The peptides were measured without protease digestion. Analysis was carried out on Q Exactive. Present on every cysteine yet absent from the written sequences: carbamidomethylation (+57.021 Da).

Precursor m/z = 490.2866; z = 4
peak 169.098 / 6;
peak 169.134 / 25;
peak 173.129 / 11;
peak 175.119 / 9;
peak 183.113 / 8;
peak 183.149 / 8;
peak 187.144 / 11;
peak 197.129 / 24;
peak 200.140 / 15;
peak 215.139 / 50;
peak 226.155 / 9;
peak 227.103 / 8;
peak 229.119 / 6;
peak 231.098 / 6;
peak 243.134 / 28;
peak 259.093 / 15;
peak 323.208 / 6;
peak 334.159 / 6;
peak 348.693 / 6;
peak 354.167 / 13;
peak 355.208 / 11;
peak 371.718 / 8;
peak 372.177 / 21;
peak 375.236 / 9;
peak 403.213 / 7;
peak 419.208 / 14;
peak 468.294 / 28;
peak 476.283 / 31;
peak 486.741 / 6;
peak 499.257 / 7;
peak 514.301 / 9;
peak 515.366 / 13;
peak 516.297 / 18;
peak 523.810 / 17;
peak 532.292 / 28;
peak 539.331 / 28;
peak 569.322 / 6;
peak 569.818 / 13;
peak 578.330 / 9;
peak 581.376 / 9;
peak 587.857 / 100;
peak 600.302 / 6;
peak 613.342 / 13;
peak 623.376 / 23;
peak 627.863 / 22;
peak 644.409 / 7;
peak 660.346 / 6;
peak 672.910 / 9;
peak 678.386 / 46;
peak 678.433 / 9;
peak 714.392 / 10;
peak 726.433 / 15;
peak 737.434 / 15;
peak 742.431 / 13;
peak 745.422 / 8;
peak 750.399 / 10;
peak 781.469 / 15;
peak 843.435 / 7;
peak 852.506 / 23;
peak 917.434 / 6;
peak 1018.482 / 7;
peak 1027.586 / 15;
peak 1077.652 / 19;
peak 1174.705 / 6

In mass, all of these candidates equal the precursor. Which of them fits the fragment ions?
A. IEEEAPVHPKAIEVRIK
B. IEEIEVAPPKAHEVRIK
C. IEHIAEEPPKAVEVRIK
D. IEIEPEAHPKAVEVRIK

B fits best. Matched b and y fragment ions: 4 for A, 13 for B, 3 for C and 4 for D.

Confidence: 90%
Peaks accounted for: 515.366 y4, 644.409 y5, 781.469 y6, 852.506 y7, 1077.652 y9, 539.331 y9(2+), 1174.705 y10, 587.857 y10(2+), 623.376 y11(2+), 672.910 y12(2+), 737.434 y13(2+), 243.134 b2, 372.177 b3, 200.140 y3-17(2+), 354.167 b3-18, 215.139 a2, 323.208 int(PPK), 660.346 int(PPKAHE)